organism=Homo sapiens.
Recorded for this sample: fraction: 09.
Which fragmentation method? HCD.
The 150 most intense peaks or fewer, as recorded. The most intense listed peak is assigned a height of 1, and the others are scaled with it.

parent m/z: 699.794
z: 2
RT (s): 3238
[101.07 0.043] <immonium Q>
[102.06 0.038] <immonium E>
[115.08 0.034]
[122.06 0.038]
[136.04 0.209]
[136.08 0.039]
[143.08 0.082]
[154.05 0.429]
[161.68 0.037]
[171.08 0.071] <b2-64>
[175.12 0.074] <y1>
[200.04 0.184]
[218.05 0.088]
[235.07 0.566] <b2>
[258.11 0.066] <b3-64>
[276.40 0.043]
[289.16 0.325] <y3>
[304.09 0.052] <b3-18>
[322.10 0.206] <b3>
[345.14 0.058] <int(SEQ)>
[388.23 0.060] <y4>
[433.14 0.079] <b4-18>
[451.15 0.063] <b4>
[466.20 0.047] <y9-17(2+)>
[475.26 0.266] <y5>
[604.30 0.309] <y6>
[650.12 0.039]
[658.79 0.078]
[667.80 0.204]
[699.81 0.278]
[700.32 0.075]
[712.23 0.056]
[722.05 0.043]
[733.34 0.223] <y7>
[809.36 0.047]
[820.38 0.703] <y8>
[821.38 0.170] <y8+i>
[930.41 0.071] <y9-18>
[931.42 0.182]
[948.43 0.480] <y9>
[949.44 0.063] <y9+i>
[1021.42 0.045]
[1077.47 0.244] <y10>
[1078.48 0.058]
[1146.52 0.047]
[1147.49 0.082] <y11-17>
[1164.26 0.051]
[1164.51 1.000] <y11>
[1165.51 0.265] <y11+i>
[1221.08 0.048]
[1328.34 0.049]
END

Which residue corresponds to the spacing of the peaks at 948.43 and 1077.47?
Delta = 129.04; match: glutamate (E) (residue mass 129.04).

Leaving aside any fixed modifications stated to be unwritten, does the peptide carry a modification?
Yes. The peptide carries the following: oxidation on M2.

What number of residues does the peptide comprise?
13 residues long.

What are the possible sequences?
SM(ox)SEQSEESVGGR
Posterior probability: 0.99
Other contenders: n/a

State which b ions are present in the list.
b2, b3 and b4.

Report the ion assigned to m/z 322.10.
Identity of m/z 322.10: b3 - the first 3 residues (SMS), charge 1+.

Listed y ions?
y1, y3, y4, y5, y6, y7, y8, y9, y10 and y11.